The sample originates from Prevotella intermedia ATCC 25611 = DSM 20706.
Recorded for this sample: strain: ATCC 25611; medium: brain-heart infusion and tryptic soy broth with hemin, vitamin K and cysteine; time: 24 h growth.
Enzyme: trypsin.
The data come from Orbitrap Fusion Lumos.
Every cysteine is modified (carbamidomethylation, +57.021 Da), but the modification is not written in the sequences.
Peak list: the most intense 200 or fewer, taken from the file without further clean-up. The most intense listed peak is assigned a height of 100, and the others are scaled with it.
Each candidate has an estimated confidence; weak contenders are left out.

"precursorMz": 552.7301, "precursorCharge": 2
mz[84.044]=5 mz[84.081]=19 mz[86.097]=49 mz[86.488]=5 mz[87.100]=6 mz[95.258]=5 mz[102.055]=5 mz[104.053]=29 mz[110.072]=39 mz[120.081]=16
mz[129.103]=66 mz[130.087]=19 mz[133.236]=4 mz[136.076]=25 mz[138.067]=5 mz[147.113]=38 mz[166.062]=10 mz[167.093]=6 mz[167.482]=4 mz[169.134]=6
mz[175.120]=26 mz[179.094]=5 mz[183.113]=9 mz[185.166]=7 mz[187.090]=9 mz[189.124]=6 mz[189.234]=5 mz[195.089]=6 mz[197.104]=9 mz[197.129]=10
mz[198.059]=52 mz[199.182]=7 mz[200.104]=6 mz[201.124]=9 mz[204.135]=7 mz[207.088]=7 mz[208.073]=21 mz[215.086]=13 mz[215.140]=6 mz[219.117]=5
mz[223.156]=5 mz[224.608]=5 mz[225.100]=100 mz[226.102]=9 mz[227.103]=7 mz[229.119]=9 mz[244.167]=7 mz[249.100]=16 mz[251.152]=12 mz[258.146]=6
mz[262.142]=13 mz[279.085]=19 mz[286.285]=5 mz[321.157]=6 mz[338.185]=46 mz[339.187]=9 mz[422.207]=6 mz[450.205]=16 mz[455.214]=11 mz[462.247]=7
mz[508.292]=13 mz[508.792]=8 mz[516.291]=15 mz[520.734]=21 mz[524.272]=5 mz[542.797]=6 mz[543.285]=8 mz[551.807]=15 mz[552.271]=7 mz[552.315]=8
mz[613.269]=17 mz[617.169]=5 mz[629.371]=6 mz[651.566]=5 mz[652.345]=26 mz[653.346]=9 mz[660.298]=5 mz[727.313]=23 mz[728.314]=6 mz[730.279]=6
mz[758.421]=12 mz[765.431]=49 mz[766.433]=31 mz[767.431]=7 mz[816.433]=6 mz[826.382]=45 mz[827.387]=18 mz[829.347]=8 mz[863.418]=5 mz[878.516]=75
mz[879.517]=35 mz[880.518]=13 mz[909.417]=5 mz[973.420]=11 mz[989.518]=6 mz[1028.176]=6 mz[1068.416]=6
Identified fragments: 147.113 is y1; 262.142 is y2; 450.205 is y4; 613.269 is y5; 727.313 is y6; 826.382 is y7; 973.420 is y8; 279.085 is b2; 129.103 is y1-H2O; 130.087 is y1-NH3; 909.417 is y8-CH4SO; 215.086 is b2-CH4SO; 520.734 is precursor-CH4SO++; 84.081 is K-NH3 immonium; 104.053 is M immonium; 136.076 is Y immonium; 728.314 is y6 isotope; 827.387 is y7 isotope
Plausible peptides:
1. MM[Oxidation]VNYGMDK (moderate, 80%)
2. M[Oxidation]MVNYGMDK (very weak, 20%)
Too few site-determining ions to place the modification firmly.
Precursor neutral mass: 1103.446 Da
Probably co-isolated: SHLINVTYR, 2+, precursor 551.80. Ions: 175.120 is y1; 225.100 is b2; 338.185 is b3; 652.345 is y5; 765.431 is b7; 878.516 is y7